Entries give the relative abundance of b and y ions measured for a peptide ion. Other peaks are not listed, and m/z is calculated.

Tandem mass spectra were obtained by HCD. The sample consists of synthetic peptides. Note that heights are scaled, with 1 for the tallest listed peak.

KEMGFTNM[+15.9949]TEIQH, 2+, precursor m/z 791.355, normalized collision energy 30
156.077, 1.00 <y1>
258.145, 0.09 <b2>
284.135, 0.18 <y2>
389.185, 0.13 <b3>
397.219, 0.13 <y3>
446.207, 0.04 <b4>
526.262, 0.07 <y4>
528.728, 0.03 <b9^2>
593.275, 0.13 <b5>
627.310, 0.09 <y5>
662.787, 0.04 <y11^2>
694.323, 0.06 <b6>
774.345, 0.07 <y6>
808.366, 0.04 <b7>
888.388, 0.07 <y7>
955.401, 0.04 <b8>
989.436, 0.12 <y8>
1056.449, 0.03 <b9>
1136.504, 0.04 <y9>
1185.491, 0.12 <b10>
1193.526, 0.09 <y10>
1298.576, 0.12 <b11>
1324.566, 0.09 <y11>
1426.634, 0.09 <b12>

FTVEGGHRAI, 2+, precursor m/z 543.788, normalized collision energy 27
203.139, 0.02 <y2>
249.123, 0.41 <b2>
305.675, 0.05 <y6^2>
348.192, 0.04 <b3>
359.240, 0.07 <y3>
370.196, 0.11 <y7^2>
419.730, 0.70 <y8^2>
442.722, 0.10 <b8^2>
470.254, 0.38 <y9^2>
477.234, 0.07 <b4>
478.241, 0.13 <b9^2>
496.299, 0.07 <y4>
553.320, 0.14 <y5>
610.342, 0.89 <y6>
728.336, 0.03 <b7>
739.385, 1.00 <y7>
838.453, 0.79 <y8>
884.437, 0.02 <b8>
939.501, 0.11 <y9>

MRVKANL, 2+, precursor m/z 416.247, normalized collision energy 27
132.102, 0.49 <y1>
246.145, 0.34 <y2>
288.149, 0.41 <b2>
293.678, 0.13 <b5^2>
350.700, 0.65 <b6^2>
387.217, 0.25 <b3>
515.312, 0.95 <b4>
544.345, 0.21 <y5>
586.349, 1.00 <b5>
700.392, 0.54 <b6>

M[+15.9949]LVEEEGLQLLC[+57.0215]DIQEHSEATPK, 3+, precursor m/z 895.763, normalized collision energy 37
147.113, 0.16 <y1>
244.166, 0.83 <y2>
261.127, 0.96 <b2>
345.213, 0.12 <y3>
360.195, 1.00 <b3>
385.196, 0.02 <y7^2>
416.250, 0.06 <y4>
489.238, 0.09 <b4>
513.746, 0.01 <y9^2>
545.293, 0.08 <y5>
570.288, 0.02 <y10^2>
618.280, 0.04 <b5>
627.802, 0.01 <y11^2>
632.325, 0.23 <y6>
707.817, 0.06 <y12^2>
747.323, 0.05 <b6>
764.359, 0.05 <y13^2>
769.384, 0.25 <y7>
804.344, 0.09 <b7>
820.901, 0.04 <y14^2>
898.427, 0.19 <y8>
917.428, 0.03 <b8>
1026.485, 0.15 <y9>
1027.482, 0.07 <b17^2>
1045.487, 0.03 <b9>
1139.569, 0.09 <y10>
1254.596, 0.12 <y11>
1414.627, 0.22 <y12>
1527.711, 0.15 <y13>
1640.795, 0.06 <y14>
1768.853, 0.02 <y15>

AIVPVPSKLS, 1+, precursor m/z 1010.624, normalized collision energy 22
185.128, 0.01 <b2>
284.197, 0.05 <b3>
381.250, 0.04 <b4>
480.318, 0.07 <b5>
531.314, 0.86 <y5>
577.371, 0.02 <b6>
664.403, 0.02 <b7>
727.435, 1.00 <y7>
792.498, 0.06 <b8>
826.503, 0.11 <y8>
905.582, 0.33 <b9>

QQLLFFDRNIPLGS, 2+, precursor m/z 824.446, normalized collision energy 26
257.124, 0.21 <b2>
370.208, 0.15 <b3>
373.208, 1.00 <y4>
483.293, 0.09 <b4>
486.292, 0.05 <y5>
638.346, 0.06 <b10^2>
756.436, 0.08 <y7>
771.925, 0.14 <b13^2>
871.463, 0.08 <y8>
1018.532, 0.19 <y9>
1165.600, 0.36 <y10>
1275.684, 0.51 <b10>
1278.684, 0.23 <y11>
1391.768, 0.16 <y12>

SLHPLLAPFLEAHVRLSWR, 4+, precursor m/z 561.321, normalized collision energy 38
175.119, 0.24 <y1>
201.123, 0.06 <b2>
318.519, 0.01 <y7^3>
338.182, 0.54 <b3>
359.211, 0.02 <y5^2>
361.198, 0.01 <y2>
366.724, 0.03 <b7^2>
408.746, 0.03 <y6^2>
435.235, 0.06 <b4>
448.230, 0.04 <y3>
477.275, 0.09 <y7^2>
504.281, 0.15 <y12^3>
512.794, 0.53 <y8^2>
548.319, 0.31 <b5>
561.314, 0.21 <y4>
577.315, 0.56 <y9^2>
633.857, 1.00 <y10^2>
661.403, 0.29 <b6>
707.391, 0.92 <y11^2>
717.415, 0.01 <y5>
732.440, 0.36 <b7>
755.917, 0.66 <y12^2>
791.436, 0.07 <y13^2>
816.484, 0.01 <y6>
847.978, 0.05 <y14^2>
904.520, 0.03 <y15^2>
976.561, 0.03 <b9>

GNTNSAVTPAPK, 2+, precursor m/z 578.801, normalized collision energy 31
147.113, 0.15 <y1>
172.072, 0.40 <b2>
244.166, 0.78 <y2>
273.119, 0.22 <b3>
315.203, 0.08 <y3>
412.255, 1.00 <y4>
474.194, 0.06 <b5>
493.269, 0.05 <y10^2>
513.303, 0.90 <y5>
612.372, 0.79 <y6>
683.409, 0.75 <y7>
745.348, 0.04 <b8>
770.441, 0.95 <y8>
884.484, 0.56 <y9>
985.531, 0.26 <y10>